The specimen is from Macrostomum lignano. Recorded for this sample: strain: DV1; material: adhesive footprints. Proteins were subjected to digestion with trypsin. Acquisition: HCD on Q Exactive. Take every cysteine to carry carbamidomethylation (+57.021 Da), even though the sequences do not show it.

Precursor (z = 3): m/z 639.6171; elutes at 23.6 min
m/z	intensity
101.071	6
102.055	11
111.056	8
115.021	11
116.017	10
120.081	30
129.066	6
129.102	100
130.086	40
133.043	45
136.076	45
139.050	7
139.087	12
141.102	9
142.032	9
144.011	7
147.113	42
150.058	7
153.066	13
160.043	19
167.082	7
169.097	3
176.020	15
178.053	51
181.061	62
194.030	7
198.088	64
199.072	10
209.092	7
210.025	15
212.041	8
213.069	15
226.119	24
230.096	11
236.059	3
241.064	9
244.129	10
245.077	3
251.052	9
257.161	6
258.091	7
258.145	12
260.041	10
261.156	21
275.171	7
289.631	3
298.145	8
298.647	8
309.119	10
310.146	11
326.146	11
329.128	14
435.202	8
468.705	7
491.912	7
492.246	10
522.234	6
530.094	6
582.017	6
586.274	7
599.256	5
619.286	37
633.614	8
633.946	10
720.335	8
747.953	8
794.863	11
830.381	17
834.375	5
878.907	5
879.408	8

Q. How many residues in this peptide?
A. Its length is 16 residues.

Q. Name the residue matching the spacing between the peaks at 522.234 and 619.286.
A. Spacing 97.052 -> proline (P), residue mass 97.053.

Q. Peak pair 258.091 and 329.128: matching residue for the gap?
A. The peaks are 71.037 apart, matching alanine (A) with residue mass 71.037.

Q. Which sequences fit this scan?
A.
#1 CPANSRYSFNTPSCQK (confident, 99%)

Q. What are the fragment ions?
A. y1-H2O = 129.102, immonium Y = 136.076, a1 = 133.043, y1 = 147.113, y1-NH3 = 130.086, y5 = 619.286, immonium F = 120.081, y14^2 = 830.381, b3 = 329.128, y2-NH3 = 258.145, y5^2 = 310.146, a2 = 230.096, y13^2 = 794.863, precursor-NH3^3 = 633.946, y15^2 M+1 = 879.408, y3 = 435.202, y6 = 720.335, precursor-H2O^3 = 633.614, b2 = 258.091, y15^3 = 586.274, b8^2 = 468.705, y2 = 275.171, y2-H2O = 257.161, y4 = 522.234, immonium Q = 101.071, y15^2 = 878.907, b10^2 = 599.256, y7 = 834.375